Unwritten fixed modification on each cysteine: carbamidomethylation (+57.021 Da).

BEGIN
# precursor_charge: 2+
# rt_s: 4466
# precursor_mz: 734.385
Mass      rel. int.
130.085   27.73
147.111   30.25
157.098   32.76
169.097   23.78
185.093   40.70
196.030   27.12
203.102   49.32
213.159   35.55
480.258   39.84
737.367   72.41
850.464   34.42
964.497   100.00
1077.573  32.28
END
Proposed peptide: TTTSINIAWSFAR
Assignment confidence: 99%
Elemental formula: C66H102N18O20
Calculated mass: 1466.7518 Da
Share of listed intensity explained: 68%
Bonds covered: 6 of 12
From protein: Tyrosine-protein kinase CpsD (cpsD, Q9AHD2)
Residues: 50-62
Protein's organism: Streptococcus pneumoniae
Order not shown by the fragments: T3-S4, A8-W9, S10-R13
Fragment annotation:
964.497,y8
737.367,y6
203.102,b2
185.093,b2-H2O
480.258,y4
850.464,y7
1077.573,y9

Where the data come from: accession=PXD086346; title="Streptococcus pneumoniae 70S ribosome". Origin (species): Streptococcus pneumoniae TIGR4. Proteolytic enzyme: trypsin. Analysis was carried out on Q Exactive HF.